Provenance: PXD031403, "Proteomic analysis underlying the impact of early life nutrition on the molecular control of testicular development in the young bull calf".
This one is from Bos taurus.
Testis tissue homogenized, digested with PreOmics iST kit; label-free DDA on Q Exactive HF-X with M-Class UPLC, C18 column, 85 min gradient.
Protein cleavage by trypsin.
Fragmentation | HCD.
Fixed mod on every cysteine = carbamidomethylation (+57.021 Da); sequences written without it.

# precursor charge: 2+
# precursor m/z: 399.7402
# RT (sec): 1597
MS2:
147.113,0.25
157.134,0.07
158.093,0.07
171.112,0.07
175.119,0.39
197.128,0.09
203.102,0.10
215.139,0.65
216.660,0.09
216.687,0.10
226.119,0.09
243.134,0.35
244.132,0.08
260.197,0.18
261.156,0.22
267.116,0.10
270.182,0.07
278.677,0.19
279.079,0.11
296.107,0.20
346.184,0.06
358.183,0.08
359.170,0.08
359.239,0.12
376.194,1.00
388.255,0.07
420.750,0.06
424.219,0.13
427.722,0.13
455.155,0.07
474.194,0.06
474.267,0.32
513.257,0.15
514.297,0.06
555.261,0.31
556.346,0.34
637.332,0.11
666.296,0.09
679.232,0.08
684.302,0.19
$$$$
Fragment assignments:
y1 +K: 147.113
y3 +IQ: 388.255
y5 +PA: 556.346
y5++: 278.677
b2 +LE: 243.134
a2: 215.139
ID: LEPAIQK
How sure: 60%
Measured neutral mass: 797.466 Da